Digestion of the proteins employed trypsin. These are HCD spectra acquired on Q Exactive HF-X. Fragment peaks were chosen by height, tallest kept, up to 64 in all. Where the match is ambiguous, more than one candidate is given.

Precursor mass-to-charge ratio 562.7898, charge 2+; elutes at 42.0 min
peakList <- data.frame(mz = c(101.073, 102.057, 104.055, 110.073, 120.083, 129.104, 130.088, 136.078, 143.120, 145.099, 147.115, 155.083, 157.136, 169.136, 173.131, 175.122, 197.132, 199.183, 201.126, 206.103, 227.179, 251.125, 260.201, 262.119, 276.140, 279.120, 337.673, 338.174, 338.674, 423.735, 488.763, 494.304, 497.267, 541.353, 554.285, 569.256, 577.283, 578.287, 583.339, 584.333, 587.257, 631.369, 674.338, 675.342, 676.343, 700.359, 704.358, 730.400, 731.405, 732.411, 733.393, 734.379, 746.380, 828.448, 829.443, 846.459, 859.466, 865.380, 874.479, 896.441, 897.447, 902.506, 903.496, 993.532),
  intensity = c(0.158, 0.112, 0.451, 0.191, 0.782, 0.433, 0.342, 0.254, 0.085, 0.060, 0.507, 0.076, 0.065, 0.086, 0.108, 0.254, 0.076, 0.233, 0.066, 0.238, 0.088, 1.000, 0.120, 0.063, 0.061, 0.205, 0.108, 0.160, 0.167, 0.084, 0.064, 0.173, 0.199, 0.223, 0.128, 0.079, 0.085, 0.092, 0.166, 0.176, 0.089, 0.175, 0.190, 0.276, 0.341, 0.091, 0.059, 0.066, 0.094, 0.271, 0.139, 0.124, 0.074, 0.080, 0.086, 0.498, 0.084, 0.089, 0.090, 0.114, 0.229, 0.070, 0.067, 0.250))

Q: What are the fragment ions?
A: 147.115 y1+, 260.201 y2+, 494.304 y4+, 631.369 y5+, 732.411 y6+, 846.459 y7+, 423.735 y7++, 993.532 y8+, 497.267 y8++, 279.120 b2+, 865.380 b7+, 129.104 y1-H2O+, 130.088 y1-NH3+, 828.448 y7-H2O+, 251.125 a2+, 104.055 immonium M, 110.073 immonium H, 120.083 immonium F

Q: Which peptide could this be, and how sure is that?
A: MFNTHSFIK, secure

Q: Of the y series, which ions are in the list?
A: y1, y2, y4, y5, y6, y7 and y8.

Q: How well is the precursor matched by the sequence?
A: Taking 562.7815 as the calculated m/z, the error equals +14.7 ppm.